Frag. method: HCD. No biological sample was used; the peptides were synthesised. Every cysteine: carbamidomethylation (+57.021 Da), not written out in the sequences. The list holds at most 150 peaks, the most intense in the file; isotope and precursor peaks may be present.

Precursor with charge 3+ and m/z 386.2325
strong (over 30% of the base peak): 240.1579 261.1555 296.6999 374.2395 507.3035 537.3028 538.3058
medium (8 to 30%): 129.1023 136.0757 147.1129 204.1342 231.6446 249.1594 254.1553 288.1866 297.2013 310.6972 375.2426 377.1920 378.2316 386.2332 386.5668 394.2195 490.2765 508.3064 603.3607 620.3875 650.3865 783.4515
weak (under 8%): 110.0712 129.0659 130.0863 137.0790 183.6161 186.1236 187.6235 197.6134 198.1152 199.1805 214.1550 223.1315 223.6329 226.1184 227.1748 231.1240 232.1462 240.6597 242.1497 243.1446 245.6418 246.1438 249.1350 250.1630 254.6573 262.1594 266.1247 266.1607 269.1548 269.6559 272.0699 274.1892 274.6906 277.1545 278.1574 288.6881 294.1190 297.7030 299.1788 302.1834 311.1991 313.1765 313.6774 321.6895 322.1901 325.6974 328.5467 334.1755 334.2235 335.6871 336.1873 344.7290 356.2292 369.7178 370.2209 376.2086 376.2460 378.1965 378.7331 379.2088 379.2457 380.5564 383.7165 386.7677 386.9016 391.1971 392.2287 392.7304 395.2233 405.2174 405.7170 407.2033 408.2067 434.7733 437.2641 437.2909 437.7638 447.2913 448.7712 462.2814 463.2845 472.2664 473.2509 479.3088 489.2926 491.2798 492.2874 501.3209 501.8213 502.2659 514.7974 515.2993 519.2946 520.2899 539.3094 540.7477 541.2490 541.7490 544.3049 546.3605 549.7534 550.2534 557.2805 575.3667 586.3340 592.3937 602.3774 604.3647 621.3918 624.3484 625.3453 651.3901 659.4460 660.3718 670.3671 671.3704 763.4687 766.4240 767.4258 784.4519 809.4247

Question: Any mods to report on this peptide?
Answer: No, none to report.

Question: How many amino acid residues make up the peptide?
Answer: It has 10 residues.

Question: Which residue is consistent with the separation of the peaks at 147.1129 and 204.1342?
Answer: Gap: 57.0213 | Match: glycine (G) | Residue mass: 57.0215

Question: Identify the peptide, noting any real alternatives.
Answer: KHQIIYLGGK
Est. probability: 99%

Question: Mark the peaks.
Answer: y5 537.3028 | y3 261.1555 | y4 374.2395 | b4 507.3035 | y5+i 538.3058 | Imm-Y 136.0757 | b4-NH3 490.2765 | y6 650.3865 | b3 394.2195 | y2 204.1342 | y1-H2O 129.1023 | int. IY-CO 249.1594 | b5 620.3875 | b4(2+) 254.1553 | b5(2+) 310.6972 | p(3+) 386.2332 | p(3+)+i 386.5668 | b3-NH3 377.1920 | b5-NH3 603.3607 | b4+i 508.3064 | y4+i 375.2426 | y1 147.1129 | b6 783.4515 | int. IY 277.1545 | y5(2+) 269.1548 | b4-NH3+i 491.2798 | y3+i 262.1594 | y6+i 651.3901 | b2 266.1607 | b5+i 621.3918 | b6(2+) 392.2287 | b4-H2O 489.2926 | b2-NH3 249.1350 | y4(2+) 187.6235 | b6+i 784.4519 | b5-NH3+i 604.3647 | int. II-CO 199.1805 | b4(2+)+i 254.6573 | y1-NH3 130.0863 | a4 479.3088 | b3-H2O 376.2086 | b6(2+)+i 392.7304 | y2-H2O 186.1236 | b5(2+)+i 311.1991 | b3+i 395.2233 | int. HQI 379.2088 | b6-NH3 766.4240 | y3-H2O 243.1446 | y5+2i 539.3094 | int. HQ 266.1247 | b4-NH3+2i 492.2874 | b3(2+) 197.6134 | y6(2+) 325.6974 | int. II 227.1748 | b4-NH3(2+) 245.6418 | p(3+)+2i 386.9016 | y5(2+)+i 269.6559 | int. IY-CO+i 250.1630 | a5 592.3937 | y4-H2O 356.2292 | b5-NH3(2+) 302.1834 | b7(2+) 448.7712 | int. QI 242.1497 | p-NH3(3+) 380.5564 | y9(2+) 514.7974 | b5-H2O 602.3774 | b6-NH3+i 767.4258 | Imm-H 110.0712 | Imm-Y+i 137.0790 | int. YLGG 391.1971 | b3-NH3+i 378.1965 | y7 763.4687 | b4-NH3(2+)+i 246.1438 | int. IY+i 278.1574 | y9(2+)+i 515.2993 | b3(2+)+i 198.1152 | int. YLG 334.1755 | b6-NH3(2+) 383.7165 | y4+2i 376.2460 | int. QI-CO 214.1550

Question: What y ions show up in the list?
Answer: y1, y2, y3, y4, y5, y6, y7 and y9.

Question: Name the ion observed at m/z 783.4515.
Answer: The peak at m/z 783.4515 is b6: the first 6 residues (KHQIIY), charge 1+.